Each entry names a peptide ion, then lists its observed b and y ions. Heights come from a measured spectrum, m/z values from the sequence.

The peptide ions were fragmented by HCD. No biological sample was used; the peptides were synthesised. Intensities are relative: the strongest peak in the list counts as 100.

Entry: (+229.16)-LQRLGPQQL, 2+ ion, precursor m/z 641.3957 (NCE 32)
[132.102:4] <y1>
[260.160:25] <y2>
[343.254:43] <b1>
[370.753:5] <b4 2+>
[388.219:3] <y3>
[399.263:12] <b5 2+>
[447.790:10] <b6 2+>
[470.272:2] <y8 2+>
[471.313:13] <b2>
[485.272:17] <y4>
[511.819:53] <b7 2+>
[542.293:13] <y5>
[575.848:100] <b8 2+>
[627.414:12] <b3>
[655.377:6] <y6>
[740.498:6] <b4>
[797.519:7] <b5>
[894.572:2] <b6>
[939.537:16] <y8>
[1022.631:7] <b7>

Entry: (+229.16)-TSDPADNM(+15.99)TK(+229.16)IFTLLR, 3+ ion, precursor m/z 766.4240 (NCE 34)
[175.119:31] <y1>
[331.218:8] <b1>
[418.250:4] <b2>
[533.277:100] <b3>
[560.376:19] <y7 2+>
[610.900:4] <y8 2+>
[649.403:4] <y5>
[741.439:15] <y10 2+>
[816.394:19] <b6>
[882.998:19] <y13 2+>

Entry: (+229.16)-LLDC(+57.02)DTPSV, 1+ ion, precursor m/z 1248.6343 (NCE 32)
[302.171:7] <y3>
[343.254:33] <b1>
[403.219:2] <y4>
[456.338:21] <b2>
[571.365:57] <b3>
[731.396:8] <b4>
[846.423:100] <b5>
[947.471:40] <b6>
[1044.523:2] <b7>
[1131.555:5] <b8>

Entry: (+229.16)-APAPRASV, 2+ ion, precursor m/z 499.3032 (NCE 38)
[118.086:6] <y1>
[205.118:23] <y2>
[276.155:2] <y3>
[301.207:82] <b1>
[349.203:3] <y7 2+>
[361.729:41] <b5 2+>
[397.248:7] <b6 2+>
[398.260:6] <b2>
[432.257:5] <y4>
[440.764:16] <b7 2+>
[469.297:91] <b3>
[529.309:13] <y5>
[566.350:1] <b4>
[600.346:5] <y6>
[697.399:100] <y7>

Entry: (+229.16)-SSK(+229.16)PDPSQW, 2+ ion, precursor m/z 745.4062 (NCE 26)
[487.290:100] <b5 2+>
[517.241:10] <y4>
[579.332:3] <b7 2+>
[643.361:17] <b8 2+>
[729.320:3] <y6>
[761.492:5] <b3>
[973.572:15] <b5>
[1157.657:1] <b7>

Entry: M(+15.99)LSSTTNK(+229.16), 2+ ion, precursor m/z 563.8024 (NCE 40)
[261.127:95] <b2>
[348.159:22] <b3>
[376.276:59] <y1>
[490.319:70] <y2>
[591.366:82] <y3>
[692.414:53] <y4>
[779.446:62] <y5>
[866.478:100] <y6>
[979.562:8] <y7>